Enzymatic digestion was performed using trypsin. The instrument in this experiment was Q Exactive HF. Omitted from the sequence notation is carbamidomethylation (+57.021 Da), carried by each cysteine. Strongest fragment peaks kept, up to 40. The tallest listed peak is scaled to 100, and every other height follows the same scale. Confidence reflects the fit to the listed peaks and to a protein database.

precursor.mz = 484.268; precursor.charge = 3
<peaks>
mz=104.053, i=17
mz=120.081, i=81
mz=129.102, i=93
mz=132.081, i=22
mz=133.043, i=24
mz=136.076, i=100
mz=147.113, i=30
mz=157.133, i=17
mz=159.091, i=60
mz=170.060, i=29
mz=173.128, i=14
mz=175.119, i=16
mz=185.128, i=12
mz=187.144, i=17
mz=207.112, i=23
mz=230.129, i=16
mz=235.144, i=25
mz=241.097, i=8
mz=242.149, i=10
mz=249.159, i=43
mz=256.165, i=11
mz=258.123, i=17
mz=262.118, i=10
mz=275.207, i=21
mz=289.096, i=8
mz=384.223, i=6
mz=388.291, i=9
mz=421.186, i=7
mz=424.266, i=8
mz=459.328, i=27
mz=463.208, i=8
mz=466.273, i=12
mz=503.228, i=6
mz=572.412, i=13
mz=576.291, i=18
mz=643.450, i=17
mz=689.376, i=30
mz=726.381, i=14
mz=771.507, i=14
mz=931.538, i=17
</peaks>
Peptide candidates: {"WAYVCGAAIAIKK": "99%"}
Modified residues: only the fixed ones; Matched intensity: 53%; Cleavages seen: 10 of 12; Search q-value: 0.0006; Neutral mass: 1449.782 Da; Residues whose order the peaks leave open: W1-A2, G6-A7
Assignments: y1-H2O 129.10, immonium C(cam) 133.04, immonium Y 136.08, y1 147.11, immonium W 159.09, a2 230.13, int(AAI) 256.17, b2 258.12, y2 275.21, int(CGA) 289.10, y3 388.29, b3 421.19, y4 459.33, y9^2+ 466.27, y5 572.41, y6 643.45, y8 771.51, y9 931.54